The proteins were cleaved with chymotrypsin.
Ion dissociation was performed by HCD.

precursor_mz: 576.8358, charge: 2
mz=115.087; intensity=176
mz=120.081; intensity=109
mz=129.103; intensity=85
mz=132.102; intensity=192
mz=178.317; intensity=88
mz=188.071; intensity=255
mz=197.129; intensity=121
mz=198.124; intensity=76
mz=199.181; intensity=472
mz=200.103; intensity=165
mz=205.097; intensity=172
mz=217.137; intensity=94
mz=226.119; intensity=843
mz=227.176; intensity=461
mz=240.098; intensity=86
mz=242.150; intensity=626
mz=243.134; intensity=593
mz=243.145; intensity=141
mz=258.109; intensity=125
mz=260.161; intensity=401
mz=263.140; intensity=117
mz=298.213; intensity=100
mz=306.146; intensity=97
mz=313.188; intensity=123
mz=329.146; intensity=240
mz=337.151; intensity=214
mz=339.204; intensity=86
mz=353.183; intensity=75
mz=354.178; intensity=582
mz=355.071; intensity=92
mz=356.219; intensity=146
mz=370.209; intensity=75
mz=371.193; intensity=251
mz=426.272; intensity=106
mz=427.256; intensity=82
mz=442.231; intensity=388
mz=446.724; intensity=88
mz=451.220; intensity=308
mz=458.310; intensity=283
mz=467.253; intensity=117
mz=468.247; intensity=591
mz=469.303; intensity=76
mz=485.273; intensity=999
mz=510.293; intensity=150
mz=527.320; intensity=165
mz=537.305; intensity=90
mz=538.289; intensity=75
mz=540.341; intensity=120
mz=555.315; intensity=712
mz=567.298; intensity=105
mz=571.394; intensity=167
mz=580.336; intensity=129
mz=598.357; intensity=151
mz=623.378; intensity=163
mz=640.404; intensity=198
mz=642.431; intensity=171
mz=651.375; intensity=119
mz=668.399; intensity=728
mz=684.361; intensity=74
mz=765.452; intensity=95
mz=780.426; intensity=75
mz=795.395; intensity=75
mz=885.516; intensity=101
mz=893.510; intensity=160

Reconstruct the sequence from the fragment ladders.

Precursor at m/z 576.8358 and 2+, hence neutral mass 1151.657 Da.

Starting from water plus a proton (19.018), the y series reads from the C-terminus:
y1 132.102: +113.084 = L/I
y2 260.161: +128.059 = Q
y4 485.273: +225.112 = possibly P + Q
y5 598.357: +113.084 = L/I
Taking the last y ion from MH+ leaves 554.31 = residues not identified by this step

Take a proton (1.007) as the start and read the b series from the N-terminus:
b2 227.176: +226.169 = a mass that would fit L/I + L/I
b3 298.213: +71.037 = A
b4 426.272: +128.059 = Q
b5 555.315: +129.043 = E
b6 668.399: +113.084 = L/I
b7 765.452: +97.053 = P
b8 893.510: +128.058 = Q
Final b -> MH+ less water: 241.14 = possibly L/I + Q

What the steps support is [gap 226.169]AQELPQQL; they leave the rest open. Any L could be I.

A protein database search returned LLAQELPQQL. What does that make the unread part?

226.169 = LL (calculated 226.168)
Whole peptide: calculated 1151.655 Da, measured 1151.657.

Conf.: 0.99
Explained peaks: y(1) 132.10; int(PQ-CO) 198.12; a(2) 199.18; int(AQ) 200.10; int(PQ) 226.12; b(2) 227.18; int(QE-H2O) 240.10; y(2)-H2O 242.15; y(2)-NH3 243.13; int(QE) 258.11; y(2) 260.16; b(3) 298.21; int(LAQ) 313.19; int(AQE) 329.15; int(LPQ) 339.20; int(PQQ) 354.18; y(3)-H2O 370.21; y(3)-NH3 371.19; b(4) 426.27; int(LAQE) 442.23; y(4)-NH3 468.25; y(4) 485.27; a(5) 527.32; b(5)-H2O 537.31; b(5)-NH3 538.29; b(5) 555.32; y(5) 598.36; a(6) 640.40; b(6)-NH3 651.38; b(6) 668.40; b(7) 765.45; b(8) 893.51